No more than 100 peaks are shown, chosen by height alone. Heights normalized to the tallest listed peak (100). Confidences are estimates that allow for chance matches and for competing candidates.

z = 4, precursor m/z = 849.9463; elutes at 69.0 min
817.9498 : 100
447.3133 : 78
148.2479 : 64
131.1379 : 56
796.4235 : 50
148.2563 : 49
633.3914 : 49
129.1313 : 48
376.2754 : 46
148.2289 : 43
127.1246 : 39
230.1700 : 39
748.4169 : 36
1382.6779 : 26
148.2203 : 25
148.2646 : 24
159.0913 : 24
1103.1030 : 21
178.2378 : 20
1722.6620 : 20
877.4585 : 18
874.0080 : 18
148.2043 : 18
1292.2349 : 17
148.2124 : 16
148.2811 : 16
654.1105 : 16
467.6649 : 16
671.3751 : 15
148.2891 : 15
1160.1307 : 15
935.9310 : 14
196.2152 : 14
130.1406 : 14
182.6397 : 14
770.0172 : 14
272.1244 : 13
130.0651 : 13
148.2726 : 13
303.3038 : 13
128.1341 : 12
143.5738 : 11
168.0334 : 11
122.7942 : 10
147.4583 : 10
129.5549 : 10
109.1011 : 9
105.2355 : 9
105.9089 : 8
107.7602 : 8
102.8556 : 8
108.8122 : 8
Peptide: GDVAFVK(tmt)DQTVK(tmt)ENTGGNNSEDWAK(tmt) (confidence 90%)
Precursor mass error: -0.1 ppm | Matched intensity: 43% | Bonds covered: 9 of 24 | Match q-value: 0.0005
Fragment assignments: 376.28 (y1), 447.31 (y2), 633.39 (y3), 748.42 (y4), 877.46 (y5), 272.12 (b3), 874.01 (b12++), 1103.10 (b17++), 1160.13 (b18++), 1382.68 (b22++), 159.09 (imm(W)), 230.17 (intact tag), 127.12 (tag reporter), 128.13 (tag reporter), 129.13 (tag reporter), 130.14 (tag reporter), 131.14 (tag reporter)

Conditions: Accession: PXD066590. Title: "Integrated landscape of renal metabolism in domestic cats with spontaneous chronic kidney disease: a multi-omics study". The sample was obtained from Felis catus. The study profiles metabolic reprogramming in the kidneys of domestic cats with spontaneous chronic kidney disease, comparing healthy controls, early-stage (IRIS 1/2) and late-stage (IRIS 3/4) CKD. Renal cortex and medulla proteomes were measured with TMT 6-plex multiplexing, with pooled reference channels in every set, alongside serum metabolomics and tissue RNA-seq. Recorded for this sample: material: kidney medulla. Protease for the digest: trypsin. The experiment used Orbitrap Fusion Lumos as its mass spectrometer.